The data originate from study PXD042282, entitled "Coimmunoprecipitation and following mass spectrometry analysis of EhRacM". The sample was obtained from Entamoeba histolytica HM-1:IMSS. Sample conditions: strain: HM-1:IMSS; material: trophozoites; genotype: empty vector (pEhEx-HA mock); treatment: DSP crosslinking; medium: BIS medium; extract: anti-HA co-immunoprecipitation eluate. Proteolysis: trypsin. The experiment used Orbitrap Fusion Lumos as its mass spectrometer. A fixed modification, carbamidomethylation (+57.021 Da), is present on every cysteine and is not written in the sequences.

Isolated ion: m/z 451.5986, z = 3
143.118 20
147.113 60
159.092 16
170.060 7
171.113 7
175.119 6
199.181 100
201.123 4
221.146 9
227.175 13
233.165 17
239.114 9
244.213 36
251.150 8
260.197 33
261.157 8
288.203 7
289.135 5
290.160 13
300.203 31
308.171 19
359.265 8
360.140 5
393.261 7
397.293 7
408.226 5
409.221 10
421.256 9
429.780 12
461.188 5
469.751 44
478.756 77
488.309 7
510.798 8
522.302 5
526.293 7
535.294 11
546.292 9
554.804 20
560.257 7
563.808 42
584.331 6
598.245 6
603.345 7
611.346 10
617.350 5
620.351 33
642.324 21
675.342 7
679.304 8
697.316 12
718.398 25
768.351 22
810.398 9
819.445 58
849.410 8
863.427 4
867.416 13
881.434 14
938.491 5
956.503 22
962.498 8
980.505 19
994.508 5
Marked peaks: 147.11 y1 +K, 260.20 y2 +L, 359.27 y3 +V, 488.31 y4 +E, 617.35 y5 +E, 718.40 y6 +T, 819.45 y7 +T, 956.50 y8 +H, 478.76 y8 2+, 535.29 y9 2+ +I, 563.81 y10 2+ +G, 620.35 y11 2+ +L, 227.18 b2 +LL, 938.49 y8-H2O, 469.75 y8-H2O 2+, 526.29 y9-H2O 2+, 554.80 y10-H2O 2+, 611.35 y11-H2O 2+, 199.18 a2, 143.12 internal LG-CO, 171.11 internal LG, 239.11 internal HT, 251.15 internal IH, 308.17 internal GIH, 360.14 internal TEE, 409.22 internal GIHT, 421.26 internal LGIH, 461.19 internal TTEE
Top hit: LLGIHTTEEVLK
ID confidence: 99%
Molecular formula: C61H105N15O19
Calculated monoisotopic mass: 1351.7711 Da
Error: +2.1 ppm
Share of listed intensity explained: 63%
Source protein: isoleucine--tRNA ligase (EHI_177660, C4LY19)
Position in protein: 99-110